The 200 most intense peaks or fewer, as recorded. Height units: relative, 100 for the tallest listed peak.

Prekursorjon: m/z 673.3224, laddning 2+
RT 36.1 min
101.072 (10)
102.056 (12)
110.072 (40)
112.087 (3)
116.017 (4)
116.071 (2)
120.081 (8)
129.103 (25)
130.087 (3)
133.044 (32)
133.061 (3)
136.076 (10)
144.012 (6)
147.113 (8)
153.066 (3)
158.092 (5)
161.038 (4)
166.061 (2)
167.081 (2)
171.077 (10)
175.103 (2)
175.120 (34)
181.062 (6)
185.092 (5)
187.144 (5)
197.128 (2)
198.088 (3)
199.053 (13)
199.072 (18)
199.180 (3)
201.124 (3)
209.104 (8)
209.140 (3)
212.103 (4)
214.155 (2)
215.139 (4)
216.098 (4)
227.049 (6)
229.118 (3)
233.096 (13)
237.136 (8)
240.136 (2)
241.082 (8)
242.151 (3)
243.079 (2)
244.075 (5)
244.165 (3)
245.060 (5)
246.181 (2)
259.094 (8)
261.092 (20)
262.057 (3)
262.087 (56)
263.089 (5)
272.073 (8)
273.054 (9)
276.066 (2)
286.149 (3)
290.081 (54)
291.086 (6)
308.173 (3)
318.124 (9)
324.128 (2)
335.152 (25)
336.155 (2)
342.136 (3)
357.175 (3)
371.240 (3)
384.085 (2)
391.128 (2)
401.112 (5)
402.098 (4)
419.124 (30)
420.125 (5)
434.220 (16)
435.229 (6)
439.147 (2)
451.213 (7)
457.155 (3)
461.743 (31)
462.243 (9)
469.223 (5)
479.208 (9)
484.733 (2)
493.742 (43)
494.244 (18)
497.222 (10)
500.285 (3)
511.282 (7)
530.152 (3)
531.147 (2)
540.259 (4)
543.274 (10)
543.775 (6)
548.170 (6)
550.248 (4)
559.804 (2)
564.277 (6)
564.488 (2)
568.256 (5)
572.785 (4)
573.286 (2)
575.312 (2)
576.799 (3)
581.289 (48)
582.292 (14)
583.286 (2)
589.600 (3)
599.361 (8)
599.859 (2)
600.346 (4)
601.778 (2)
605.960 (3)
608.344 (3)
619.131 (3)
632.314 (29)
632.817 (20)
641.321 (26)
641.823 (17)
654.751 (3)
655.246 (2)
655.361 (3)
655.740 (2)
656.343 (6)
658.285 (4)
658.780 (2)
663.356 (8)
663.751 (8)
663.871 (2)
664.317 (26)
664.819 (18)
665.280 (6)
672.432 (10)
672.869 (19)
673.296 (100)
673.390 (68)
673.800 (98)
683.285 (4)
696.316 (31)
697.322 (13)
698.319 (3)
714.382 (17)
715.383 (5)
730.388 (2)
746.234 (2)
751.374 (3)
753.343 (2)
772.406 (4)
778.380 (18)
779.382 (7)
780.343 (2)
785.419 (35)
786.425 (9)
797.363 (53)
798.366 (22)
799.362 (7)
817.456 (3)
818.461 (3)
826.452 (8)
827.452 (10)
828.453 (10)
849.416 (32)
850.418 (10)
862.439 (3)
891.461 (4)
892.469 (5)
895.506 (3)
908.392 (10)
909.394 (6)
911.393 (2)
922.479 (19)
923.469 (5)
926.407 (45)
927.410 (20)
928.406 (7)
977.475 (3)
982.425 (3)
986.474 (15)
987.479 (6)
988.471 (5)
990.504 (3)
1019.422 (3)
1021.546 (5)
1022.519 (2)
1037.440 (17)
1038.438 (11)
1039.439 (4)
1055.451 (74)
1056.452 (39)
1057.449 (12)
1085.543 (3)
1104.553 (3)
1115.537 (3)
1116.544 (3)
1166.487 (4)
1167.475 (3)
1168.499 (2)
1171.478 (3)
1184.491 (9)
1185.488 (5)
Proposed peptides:
1) EMVHADVELM[Oxidation]R - 0.99
Calculated monoisotopic mass: 1344.6166 Da; From protein: GDP-mannose 4,6 dehydratase (GMDS, O60547); Species: Homo sapiens; Order taken from the database: E1-M2, L9-M10
What each peak is:
- 102.06: a1
- 110.07: H immonium
- 112.09: R-17 immonium
- 158.09: y1-17
- 175.12: y1
- 233.10: a2
- 243.08: b2-18
- 261.09: b2
- 308.17: internal-VHA
- 371.24: y3-64
- 461.74: y8-64^2
- 462.24: y8-64^2 isotope
- 469.22: a4
- 479.21: b4-18
- 484.73: y8-18^2
- 493.74: y8^2
- 494.24: y8^2 isotope
- 497.22: b4
- 500.29: y4-64
- 540.26: a5
- 543.27: y9^2
- 543.78: y9^2 isotope
- 550.25: b5-18
- 564.28: y4
- 568.26: b5
- 641.32: p-64^2
- 641.82: p-64^2 isotope
- 663.36: y5
- 664.32: p-18^2
- 664.82: p-18^2 isotope
- 665.28: b6-18
- 683.29: b6
- 714.38: y6-64
- 715.38: y6-64 isotope
- 778.38: y6
- 779.38: y6 isotope
- 785.42: y7-64
- 786.43: y7-64 isotope
- 849.42: y7
- 850.42: y7 isotope
- 911.39: b8
- 922.48: y8-64
- 986.47: y8
- 987.48: y8 isotope
- 1021.55: y9-64
- 1085.54: y9

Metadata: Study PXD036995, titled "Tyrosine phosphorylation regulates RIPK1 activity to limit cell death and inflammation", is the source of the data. The analysed material came from Homo sapiens. Sample details: strain: HEK293T; material: cells; genotype: overexpression of Flag-tagged human RIPK1; treatment: anti-Flag pull-down of Flag-RIPK1; extract: anti-Flag immunoprecipitate, in-gel tryptic digest. The protein sample was treated with trypsin for digestion. MS/MS on Orbitrap Fusion, fragmentation by HCD.